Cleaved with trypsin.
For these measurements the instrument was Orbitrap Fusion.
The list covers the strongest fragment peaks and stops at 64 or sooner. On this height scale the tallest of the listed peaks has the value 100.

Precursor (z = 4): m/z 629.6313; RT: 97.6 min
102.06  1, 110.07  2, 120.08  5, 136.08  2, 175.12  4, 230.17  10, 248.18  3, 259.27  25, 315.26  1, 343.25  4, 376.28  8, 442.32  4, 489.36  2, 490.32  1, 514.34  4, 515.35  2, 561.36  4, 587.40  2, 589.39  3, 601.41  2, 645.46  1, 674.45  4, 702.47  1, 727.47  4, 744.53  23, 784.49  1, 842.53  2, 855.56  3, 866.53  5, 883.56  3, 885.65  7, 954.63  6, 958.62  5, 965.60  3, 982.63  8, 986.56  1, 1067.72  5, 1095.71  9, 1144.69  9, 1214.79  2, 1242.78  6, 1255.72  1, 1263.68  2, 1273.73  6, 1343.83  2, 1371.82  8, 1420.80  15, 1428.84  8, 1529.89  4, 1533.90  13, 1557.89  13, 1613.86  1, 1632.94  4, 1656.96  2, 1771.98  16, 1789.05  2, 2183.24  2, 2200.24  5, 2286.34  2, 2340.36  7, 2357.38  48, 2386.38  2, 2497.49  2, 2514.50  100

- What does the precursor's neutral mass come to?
  From (m/z − 1.00728) × 4 we get 2514.496 Da.

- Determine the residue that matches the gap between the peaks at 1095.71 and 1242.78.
  The gap equals 147.07 and corresponds to phenylalanine (F), which has a residue mass of 147.07.

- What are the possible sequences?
  #1 [TMT6plex]-LIRDGVVIFEGEVDVLK[TMT6plex]R | 99%

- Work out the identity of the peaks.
  102.06 E immonium; 120.08 F immonium; 175.12 y1; 230.17 cleaved tag; 315.26 a1; 343.25 b1; 515.35 y2-NH3; 645.46 y3; 727.47 b4; 744.53 y4; 784.49 b5; 842.53 y5-NH3; 855.56 a6; 866.53 b6-NH3; 883.56 b6; 954.63 a7; 958.62 y6; 965.60 b7-NH3; 982.63 b7; 1067.72 a8; 1095.71 b8; 1144.69 y8; 1214.79 a9; 1242.78 b9; 1255.72 y9-H2O; 1273.73 y9; 1343.83 a10; 1371.82 b10; 1420.80 y10; 1428.84 b11; 1529.89 a12; 1557.89 b12; 1656.96 b13; 1771.98 b14; 1789.05 y14

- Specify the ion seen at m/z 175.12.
  The ion at m/z 175.12 is y1, corresponding to the last residue (R), charge 1+.